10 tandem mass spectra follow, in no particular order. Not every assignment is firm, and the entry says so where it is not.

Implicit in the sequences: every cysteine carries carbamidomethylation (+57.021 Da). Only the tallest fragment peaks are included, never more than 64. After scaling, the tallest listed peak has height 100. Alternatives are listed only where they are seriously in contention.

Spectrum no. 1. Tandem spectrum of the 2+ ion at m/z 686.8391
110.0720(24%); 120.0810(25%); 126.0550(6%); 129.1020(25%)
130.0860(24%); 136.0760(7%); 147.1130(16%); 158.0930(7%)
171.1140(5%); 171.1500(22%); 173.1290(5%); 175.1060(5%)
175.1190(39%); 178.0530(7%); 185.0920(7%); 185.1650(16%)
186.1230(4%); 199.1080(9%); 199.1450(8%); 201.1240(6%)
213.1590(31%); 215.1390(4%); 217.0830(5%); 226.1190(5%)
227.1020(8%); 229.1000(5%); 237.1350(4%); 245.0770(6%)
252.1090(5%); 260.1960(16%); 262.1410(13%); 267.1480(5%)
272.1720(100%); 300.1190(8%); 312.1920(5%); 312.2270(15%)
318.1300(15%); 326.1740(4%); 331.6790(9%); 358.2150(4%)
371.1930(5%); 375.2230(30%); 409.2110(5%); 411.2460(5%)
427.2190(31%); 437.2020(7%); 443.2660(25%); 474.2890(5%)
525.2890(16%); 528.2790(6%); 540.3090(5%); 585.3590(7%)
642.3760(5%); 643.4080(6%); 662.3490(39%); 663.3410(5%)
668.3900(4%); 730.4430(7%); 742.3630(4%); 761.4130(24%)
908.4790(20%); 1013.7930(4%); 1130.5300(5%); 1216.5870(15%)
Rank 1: TTDFFVHNHVR, secure
Calculated monoisotopic mass: 1371.6684 Da
Mass error: -3.4 ppm
Cleavages seen: 7 of 10
Peaks accounted for:
y(5): 662.3490
y(1): 175.1190
immonium F: 120.0810
immonium H: 110.0720
y(6): 761.4130
y(7): 908.4790
y(4): 525.2890
b(3): 318.1300
y(5)++: 331.6790
b(3)-H2O: 300.1190
b(2)-H2O: 185.0920
y(1)-NH3: 158.0930
y(8)++: 528.2790
y(3): 411.2460
a(2): 175.1060

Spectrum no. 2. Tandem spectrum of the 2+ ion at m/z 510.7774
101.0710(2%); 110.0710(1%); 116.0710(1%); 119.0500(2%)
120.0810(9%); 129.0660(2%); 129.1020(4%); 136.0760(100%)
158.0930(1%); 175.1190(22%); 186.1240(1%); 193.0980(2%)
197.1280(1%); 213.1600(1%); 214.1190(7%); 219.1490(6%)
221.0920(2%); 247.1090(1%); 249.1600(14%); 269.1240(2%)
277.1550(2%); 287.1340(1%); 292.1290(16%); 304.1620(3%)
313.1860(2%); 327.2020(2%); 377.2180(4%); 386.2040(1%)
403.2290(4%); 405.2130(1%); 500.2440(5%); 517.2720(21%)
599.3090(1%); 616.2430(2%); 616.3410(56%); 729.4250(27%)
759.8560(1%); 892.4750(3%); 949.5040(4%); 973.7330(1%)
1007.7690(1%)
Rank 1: AGYIVNVER, secure
Calculated monoisotopic mass: 1019.5400 Da
Mass error: +0.2 ppm
Cleavages seen: 8 of 8
Taxon: Neurospora crassa
Peaks accounted for:
immonium Y: 136.0760
y(5): 616.3410
y(6): 729.4250
y(1): 175.1190
y(4): 517.2720
b(3): 292.1290
int YI-CO: 249.1600
int VN: 214.1190
y(4)-NH3: 500.2440
y(3): 403.2290
y(8): 949.5040
a(4): 377.2180
y(2): 304.1620
b(2): 129.0660
int IVN: 327.2020
int YI: 277.1550
int GY-CO: 193.0980
int GY: 221.0920
int VNV: 313.1860
a(2): 101.0710
y(5)-NH3: 599.3090
int VN-CO: 186.1240
int IV: 213.1600
y(3)-NH3: 386.2040
y(2)-NH3: 287.1340
b(4): 405.2130
y(1)-NH3: 158.0930

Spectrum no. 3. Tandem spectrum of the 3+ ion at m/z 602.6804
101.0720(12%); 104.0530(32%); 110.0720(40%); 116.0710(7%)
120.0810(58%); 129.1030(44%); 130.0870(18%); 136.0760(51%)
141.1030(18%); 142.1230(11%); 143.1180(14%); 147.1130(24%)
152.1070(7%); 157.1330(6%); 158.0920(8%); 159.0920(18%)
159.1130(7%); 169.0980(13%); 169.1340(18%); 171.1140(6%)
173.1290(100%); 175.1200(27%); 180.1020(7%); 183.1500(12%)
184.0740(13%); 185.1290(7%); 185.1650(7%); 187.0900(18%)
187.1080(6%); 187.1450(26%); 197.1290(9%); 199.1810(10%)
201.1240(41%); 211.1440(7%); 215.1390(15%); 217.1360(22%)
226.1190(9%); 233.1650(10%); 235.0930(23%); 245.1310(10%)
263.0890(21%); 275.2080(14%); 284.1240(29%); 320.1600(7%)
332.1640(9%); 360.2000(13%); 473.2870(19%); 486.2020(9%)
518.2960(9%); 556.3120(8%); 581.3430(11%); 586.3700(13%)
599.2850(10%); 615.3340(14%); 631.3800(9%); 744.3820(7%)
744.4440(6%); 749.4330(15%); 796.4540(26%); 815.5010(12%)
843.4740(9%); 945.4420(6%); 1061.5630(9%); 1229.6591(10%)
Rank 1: LTPLRVDYVYLLANR, probable
Calculated monoisotopic mass: 1805.0200 Da
Mass error: -0.3 ppm
Cleavages seen: 6 of 14
Taxon: Neurospora crassa
Peaks accounted for:
immonium Y: 136.0760
y(1): 175.1200
y(13)++: 796.4540
a(2): 187.1450
y(4): 473.2870
b(2): 215.1390
y(6): 749.4330
y(5): 586.3700
y(3): 360.2000
int PLRVD: 581.3430
b(2)-H2O: 197.1290
y(1)-NH3: 158.0920

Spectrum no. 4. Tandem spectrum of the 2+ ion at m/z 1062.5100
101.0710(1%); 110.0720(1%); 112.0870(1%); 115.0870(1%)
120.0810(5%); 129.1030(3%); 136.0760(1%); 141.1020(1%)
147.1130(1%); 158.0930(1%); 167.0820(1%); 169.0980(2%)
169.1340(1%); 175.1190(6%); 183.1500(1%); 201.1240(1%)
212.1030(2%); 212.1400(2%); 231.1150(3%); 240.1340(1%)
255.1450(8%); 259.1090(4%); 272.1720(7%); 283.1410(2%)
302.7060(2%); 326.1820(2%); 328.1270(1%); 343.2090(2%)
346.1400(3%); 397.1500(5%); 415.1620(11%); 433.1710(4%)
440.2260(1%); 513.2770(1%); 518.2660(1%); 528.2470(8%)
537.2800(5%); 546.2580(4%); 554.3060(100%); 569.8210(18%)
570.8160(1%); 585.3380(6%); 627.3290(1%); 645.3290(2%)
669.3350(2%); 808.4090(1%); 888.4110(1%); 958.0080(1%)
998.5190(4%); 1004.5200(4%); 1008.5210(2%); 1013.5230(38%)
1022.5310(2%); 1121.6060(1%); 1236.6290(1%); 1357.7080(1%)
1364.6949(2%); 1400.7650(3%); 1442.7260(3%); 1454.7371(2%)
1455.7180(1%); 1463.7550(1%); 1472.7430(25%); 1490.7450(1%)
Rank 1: [Acetyl]-S[Phospho]FSSLVQDLSLRDPNAPR, favoured; [Acetyl]-SFS[Phospho]SLVQDLSLRDPNAPR, outside chance; [Acetyl]-SFSS[Phospho]LVQDLSLRDPNAPR, outside chance
Taxon: Neurospora crassa
Peaks accounted for, taking the likeliest candidate:
y(5): 554.3060
precursor-H3PO4++: 1013.5230
b(13)-H3PO4: 1472.7430
y(10)++: 569.8210
y(2)-NH3: 255.1450
y(2): 272.1720
y(1): 175.1190
immonium F: 120.0810
y(5)-NH3: 537.2800
b(4)-H3PO4: 433.1710
b(5)-H3PO4: 546.2580
b(2)-H3PO4: 259.1090
b(3)-H3PO4: 346.1400
y(12)-NH3: 1364.6949
b(6)-H3PO4: 645.3290
int PNA: 283.1410
y(9)-NH3: 1008.5210
y(3): 343.2090
int AP: 169.0980
y(3)-NH3: 326.1820
y(6): 669.3350
int PN: 212.1030
y(4)-NH3: 440.2260
b(8)-H3PO4: 888.4110
immonium R-NH3: 112.0870
int AP-CO: 141.1020
y(13)-NH3: 1463.7550
y(11)-NH3: 1236.6290
y(11)++: 627.3290
immonium Q: 101.0710
y(7)-NH3: 808.4090
y(9)++: 513.2770
y(17)++: 958.0080
y(1)-NH3: 158.0930
int SL: 201.1240
b(12)-H3PO4: 1357.7080
y(10)-NH3: 1121.6060

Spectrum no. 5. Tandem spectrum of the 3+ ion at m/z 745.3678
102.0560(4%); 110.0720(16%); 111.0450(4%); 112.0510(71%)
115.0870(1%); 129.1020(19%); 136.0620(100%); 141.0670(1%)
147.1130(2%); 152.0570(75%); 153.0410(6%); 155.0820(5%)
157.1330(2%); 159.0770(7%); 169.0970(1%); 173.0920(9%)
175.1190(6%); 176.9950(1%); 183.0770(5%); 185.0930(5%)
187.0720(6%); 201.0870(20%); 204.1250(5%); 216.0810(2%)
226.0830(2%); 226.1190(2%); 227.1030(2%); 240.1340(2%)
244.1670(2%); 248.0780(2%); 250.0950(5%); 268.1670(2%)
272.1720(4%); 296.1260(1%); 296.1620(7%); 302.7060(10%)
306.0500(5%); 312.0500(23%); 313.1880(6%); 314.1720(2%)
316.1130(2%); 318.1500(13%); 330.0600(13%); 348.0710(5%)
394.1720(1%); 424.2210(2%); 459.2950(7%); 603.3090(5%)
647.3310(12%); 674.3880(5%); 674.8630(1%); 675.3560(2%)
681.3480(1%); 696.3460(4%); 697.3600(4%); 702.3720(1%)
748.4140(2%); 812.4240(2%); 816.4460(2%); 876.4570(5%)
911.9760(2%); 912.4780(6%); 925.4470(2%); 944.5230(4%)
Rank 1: EALAGANAS[Phospho]PEKAGAAAGGTPSKK, probable
Calculated monoisotopic mass: 2233.0740 Da
Mass error: +3.4 ppm
Cleavages seen: 8 of 23
Taxon: Neurospora crassa
Peaks accounted for:
b(2): 201.0870
y(1)-H2O: 129.1020
a(2): 173.0920
y(4): 459.2950
b(3)-H2O: 296.1620
y(7): 674.3880
b(2)-H2O: 183.0770
y(20)-H3PO4++: 876.4570
b(16)-H3PO4++: 696.3460
a(1): 102.0560
y(11): 944.5230
y(21)-H3PO4++: 911.9760
b(3): 314.1720
b(5)-H2O: 424.2210
y(18)-H3PO4++: 812.4240
y(20)++: 925.4470
y(1): 147.1130
y(9): 816.4460

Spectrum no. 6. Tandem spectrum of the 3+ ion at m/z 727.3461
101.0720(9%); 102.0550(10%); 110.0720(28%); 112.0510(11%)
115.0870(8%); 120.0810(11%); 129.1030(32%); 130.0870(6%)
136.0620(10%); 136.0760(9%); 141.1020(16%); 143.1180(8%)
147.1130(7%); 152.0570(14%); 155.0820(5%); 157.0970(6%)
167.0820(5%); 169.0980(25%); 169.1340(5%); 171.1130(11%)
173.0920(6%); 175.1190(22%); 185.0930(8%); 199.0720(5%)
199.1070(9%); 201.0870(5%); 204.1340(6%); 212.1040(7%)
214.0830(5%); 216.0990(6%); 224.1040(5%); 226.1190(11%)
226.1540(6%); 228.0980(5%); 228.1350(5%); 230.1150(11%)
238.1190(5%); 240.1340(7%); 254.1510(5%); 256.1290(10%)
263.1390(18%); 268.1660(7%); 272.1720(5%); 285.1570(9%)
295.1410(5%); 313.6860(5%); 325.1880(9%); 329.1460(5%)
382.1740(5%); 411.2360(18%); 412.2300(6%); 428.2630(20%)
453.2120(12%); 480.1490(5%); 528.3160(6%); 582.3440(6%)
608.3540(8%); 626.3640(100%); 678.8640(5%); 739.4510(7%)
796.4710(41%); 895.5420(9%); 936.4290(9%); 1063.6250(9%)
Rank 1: ATSSAASSSAES[Phospho]PAVGIPTPGVR, outside chance; ATS[Phospho]SAASSSAESPAVGIPTPGVR, outside chance; ATSS[Phospho]AASSSAESPAVGIPTPGVR, outside chance; ATSSAAS[Phospho]SSAESPAVGIPTPGVR, outside chance
Peaks accounted for, taking the likeliest candidate:
y(6): 626.3640
y(8): 796.4710
y(1): 175.1190
y(4): 428.2630
y(4)-NH3: 411.2360
int SAA: 230.1150
immonium E: 102.0550
int TPG: 256.1290
y(9): 895.5420
int PAVG: 325.1880
y(11): 1063.6250
y(6)-H2O: 608.3540
int PAV: 268.1660
y(7): 739.4510
int SAA-H2O: 212.1040
b(2): 173.0920
b(2)-H2O: 155.0820
int PGV: 254.1510
int TPG-H2O: 238.1190
y(6)++: 313.6860
int AVG: 228.1350
b(4)-H2O: 329.1460

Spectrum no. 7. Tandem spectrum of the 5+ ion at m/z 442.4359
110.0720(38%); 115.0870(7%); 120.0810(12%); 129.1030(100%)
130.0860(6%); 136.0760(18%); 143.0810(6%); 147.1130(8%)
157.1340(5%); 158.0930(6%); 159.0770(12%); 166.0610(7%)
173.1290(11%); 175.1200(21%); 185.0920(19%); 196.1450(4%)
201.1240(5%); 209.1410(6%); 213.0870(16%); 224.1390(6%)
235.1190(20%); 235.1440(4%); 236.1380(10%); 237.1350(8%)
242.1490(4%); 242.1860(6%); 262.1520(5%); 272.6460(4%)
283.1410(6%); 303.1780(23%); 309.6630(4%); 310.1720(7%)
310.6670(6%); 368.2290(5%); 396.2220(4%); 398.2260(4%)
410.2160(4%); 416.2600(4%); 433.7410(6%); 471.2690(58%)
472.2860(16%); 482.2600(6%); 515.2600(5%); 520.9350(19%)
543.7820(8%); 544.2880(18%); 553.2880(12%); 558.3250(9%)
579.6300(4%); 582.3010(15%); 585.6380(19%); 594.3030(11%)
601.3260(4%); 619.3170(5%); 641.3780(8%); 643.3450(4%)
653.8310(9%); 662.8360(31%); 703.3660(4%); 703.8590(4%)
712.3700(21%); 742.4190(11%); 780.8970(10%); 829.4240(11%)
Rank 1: LKPDPPHVHTAEREEPLSR, secure
Calculated monoisotopic mass: 2207.1447 Da
Mass error: -0.7 ppm
Cleavages seen: 12 of 18
Taxon: Neurospora crassa
Peaks accounted for:
immonium H: 110.0720
y(11)++: 662.8360
y(1): 175.1200
y(12)++: 712.3700
y(13)+++: 520.9350
y(15)+++: 585.6380
y(4): 472.2860
y(14)+++: 553.2880
y(10)++: 594.3030
y(14)++: 829.4240
y(13)++: 780.8970
y(11)-H2O++: 653.8310
y(9)++: 543.7820
y(1)-NH3: 158.0930
b(2): 242.1860
y(2): 262.1520
b(15)+++: 579.6300
y(12)-H2O++: 703.3660
y(12)-NH3++: 703.8590
y(5): 601.3260

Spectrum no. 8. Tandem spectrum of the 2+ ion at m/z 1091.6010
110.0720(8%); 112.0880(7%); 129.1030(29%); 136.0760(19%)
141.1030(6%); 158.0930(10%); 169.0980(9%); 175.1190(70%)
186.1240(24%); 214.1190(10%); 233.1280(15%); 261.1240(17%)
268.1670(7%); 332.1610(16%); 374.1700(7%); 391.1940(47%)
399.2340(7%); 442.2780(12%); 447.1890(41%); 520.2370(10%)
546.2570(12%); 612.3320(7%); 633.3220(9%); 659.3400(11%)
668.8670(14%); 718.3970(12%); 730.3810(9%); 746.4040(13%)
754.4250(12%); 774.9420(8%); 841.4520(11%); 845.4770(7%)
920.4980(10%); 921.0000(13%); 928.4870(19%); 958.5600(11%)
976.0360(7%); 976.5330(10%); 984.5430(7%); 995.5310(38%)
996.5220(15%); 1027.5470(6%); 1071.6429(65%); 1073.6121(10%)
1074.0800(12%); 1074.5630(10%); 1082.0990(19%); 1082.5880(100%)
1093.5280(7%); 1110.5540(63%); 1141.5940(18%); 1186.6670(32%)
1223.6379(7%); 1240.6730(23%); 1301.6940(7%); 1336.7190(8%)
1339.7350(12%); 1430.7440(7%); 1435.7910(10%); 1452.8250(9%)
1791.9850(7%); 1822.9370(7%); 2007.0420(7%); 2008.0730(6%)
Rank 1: LAPYADVLVVNVSSPNTPGLR, secure
Calculated monoisotopic mass: 2181.1794 Da
Mass error: +3.7 ppm
Cleavages seen: 10 of 20
Taxon: Neurospora crassa
Peaks accounted for:
precursor-H2O++: 1082.5880
y(1): 175.1190
int PYAD: 447.1890
y(12): 1240.6730
y(9): 928.4870
immonium Y: 136.0760
y(11): 1141.5940
int APY: 332.1610
y(4): 442.2780
y(7): 754.4250
y(14)-NH3++: 718.3970
int PYADV: 546.2570
y(13): 1339.7350
int PYADVL: 659.3400
y(8): 841.4520
y(1)-NH3: 158.0930
y(14)-NH3: 1435.7910
y(14): 1452.8250
b(7): 730.3810
y(12)-NH3++: 612.3320
immonium R-NH3: 112.0880
int PGL: 268.1670
y(12)-NH3: 1223.6379
b(20): 2008.0730
y(10): 1027.5470
Probable co-eluting peptide: NVKGPVREDDILVLLESER (2+, m/z 1091.10): b(2) 214.1190, y(3) 391.1940, b(4) 399.2340, y(4) 520.2370, y(5) 633.3220, y(6) 746.4040, y(7) 845.4770, y(8) 958.5600, b(9) 995.5310, y(9) 1071.6429, b(10) 1110.5540, y(10) 1186.6670, y(11) 1301.6940, b(12) 1336.7190, y(12) 1430.7440

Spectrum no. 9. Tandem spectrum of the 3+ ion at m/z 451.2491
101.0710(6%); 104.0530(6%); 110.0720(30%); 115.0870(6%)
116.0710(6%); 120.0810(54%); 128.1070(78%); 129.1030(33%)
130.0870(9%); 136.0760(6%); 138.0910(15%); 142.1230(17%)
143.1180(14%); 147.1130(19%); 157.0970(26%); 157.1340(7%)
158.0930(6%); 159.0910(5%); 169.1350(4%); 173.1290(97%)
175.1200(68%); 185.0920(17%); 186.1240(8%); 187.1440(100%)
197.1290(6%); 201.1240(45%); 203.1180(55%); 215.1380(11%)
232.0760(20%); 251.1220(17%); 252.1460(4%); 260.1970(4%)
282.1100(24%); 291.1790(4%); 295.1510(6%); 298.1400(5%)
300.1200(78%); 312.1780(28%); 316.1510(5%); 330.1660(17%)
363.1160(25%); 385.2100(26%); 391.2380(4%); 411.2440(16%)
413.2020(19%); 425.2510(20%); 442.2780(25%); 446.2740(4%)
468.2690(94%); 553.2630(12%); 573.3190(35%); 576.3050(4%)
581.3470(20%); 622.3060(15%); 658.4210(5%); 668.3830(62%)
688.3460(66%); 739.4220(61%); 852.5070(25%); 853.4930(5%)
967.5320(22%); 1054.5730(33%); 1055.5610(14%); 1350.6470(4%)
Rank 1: VTPSDLASLGVHR, secure
Calculated monoisotopic mass: 1350.7256 Da
Mass error: -0.1 ppm
Cleavages seen: 11 of 12
Taxon: Neurospora crassa
Peaks accounted for:
a(2): 173.1290
y(4): 468.2690
int PSD: 300.1200
y(1): 175.1200
y(6): 668.3830
y(7): 739.4220
b(2): 201.1240
y(10): 1054.5730
int GV-CO: 129.1030
immonium H: 110.0720
y(2): 312.1780
int GV: 157.0970
b(4): 385.2100
y(8): 852.5070
int PSD-H2O: 282.1100
y(9): 967.5320
y(5): 581.3470
int PSDL: 413.2020
int PS: 185.0920
y(3): 411.2440
y(1)-NH3: 158.0930
y(2)-NH3: 295.1510
int SDL: 316.1510
int SDL-H2O: 298.1400
y(11)++: 576.3050
y(5)++: 291.1790

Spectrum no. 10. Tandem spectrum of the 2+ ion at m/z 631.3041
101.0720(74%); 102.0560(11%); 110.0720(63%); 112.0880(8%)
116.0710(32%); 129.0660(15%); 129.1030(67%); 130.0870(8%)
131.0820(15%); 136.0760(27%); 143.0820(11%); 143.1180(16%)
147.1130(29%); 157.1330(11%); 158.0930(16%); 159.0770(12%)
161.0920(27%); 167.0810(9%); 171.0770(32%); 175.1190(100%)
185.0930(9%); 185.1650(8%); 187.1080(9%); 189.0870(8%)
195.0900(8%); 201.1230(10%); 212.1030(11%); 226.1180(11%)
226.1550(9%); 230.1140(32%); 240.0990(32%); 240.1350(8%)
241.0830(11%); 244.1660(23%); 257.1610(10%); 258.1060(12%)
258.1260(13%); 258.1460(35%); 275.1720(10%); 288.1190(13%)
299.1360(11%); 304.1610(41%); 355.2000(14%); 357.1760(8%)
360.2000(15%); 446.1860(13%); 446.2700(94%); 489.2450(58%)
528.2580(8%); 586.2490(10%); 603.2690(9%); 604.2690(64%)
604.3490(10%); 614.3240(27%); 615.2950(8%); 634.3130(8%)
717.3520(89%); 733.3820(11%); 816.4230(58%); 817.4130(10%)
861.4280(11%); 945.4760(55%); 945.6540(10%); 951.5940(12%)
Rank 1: STQEVIDENAR, secure
Calculated monoisotopic mass: 1260.5946 Da
Mass error: -0.8 ppm
Cleavages seen: 7 of 10
Taxon: Neurospora crassa
Peaks accounted for:
y(1): 175.1190
y(6): 717.3520
immonium Q: 101.0720
y(5): 604.2690
y(4): 489.2450
y(7): 816.4230
b(2)-H2O: 171.0770
a(2): 161.0920
y(1)-NH3: 158.0930
y(3): 360.2000
b(4): 446.1860
b(3)-H2O: 299.1360
immonium E: 102.0560
int QEV: 357.1760
y(9)-H2O++: 528.2580
b(2): 189.0870
immonium R-NH3: 112.0880

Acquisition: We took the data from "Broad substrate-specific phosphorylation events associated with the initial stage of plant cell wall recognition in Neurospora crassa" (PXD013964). The specimen is from Neurospora crassa. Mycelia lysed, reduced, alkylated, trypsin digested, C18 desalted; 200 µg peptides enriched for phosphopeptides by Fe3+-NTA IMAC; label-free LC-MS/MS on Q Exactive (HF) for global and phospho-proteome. Cleaved with trypsin.